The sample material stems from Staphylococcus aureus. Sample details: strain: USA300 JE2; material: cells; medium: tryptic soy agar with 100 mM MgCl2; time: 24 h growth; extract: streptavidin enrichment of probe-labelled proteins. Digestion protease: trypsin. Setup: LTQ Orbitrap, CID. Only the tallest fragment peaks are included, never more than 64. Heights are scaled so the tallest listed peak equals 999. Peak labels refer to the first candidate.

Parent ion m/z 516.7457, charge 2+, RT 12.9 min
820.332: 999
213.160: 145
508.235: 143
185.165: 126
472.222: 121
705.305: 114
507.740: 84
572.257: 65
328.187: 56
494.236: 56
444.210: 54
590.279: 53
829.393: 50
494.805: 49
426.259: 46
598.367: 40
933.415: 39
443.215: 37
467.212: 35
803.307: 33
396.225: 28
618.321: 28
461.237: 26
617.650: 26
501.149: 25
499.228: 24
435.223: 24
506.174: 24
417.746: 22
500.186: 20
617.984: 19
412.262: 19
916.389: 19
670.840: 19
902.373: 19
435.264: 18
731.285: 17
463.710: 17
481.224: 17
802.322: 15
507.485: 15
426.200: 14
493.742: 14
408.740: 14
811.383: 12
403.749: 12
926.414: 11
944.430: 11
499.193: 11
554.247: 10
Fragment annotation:
| m/z | ion |
|---|---|
| 461.237 | y4 |
| 590.279 | y5 |
| 705.305 | y6 |
| 820.332 | y7 |
| 933.415 | y8 |
| 467.212 | y8^2 |
| 213.160 | b2 |
| 328.187 | b3 |
| 443.215 | b4 |
| 572.257 | b5 |
| 829.393 | b7 |
| 472.222 | b8^2 |
| 444.210 | y4-NH3 |
| 802.322 | y7-H2O |
| 803.307 | y7-NH3 |
| 916.389 | y8-NH3 |
| 554.247 | b5-H2O |
| 811.383 | b7-H2O |
| 926.414 | b8-NH3 |
| 463.710 | b8-NH3^2 |
| 185.165 | a2 |
| 507.740 | precursor-H2O^2 |
| 508.235 | precursor-NH3^2 |
Best match: VLDDEKENA
Certainty: 0.99
Alternatives: none found
Chemical formula: C42H69N11O19
Intensity explained: 78%
Backbone bonds with an ion: 7 of 8
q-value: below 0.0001
Order not shown by the fragments: K6-E7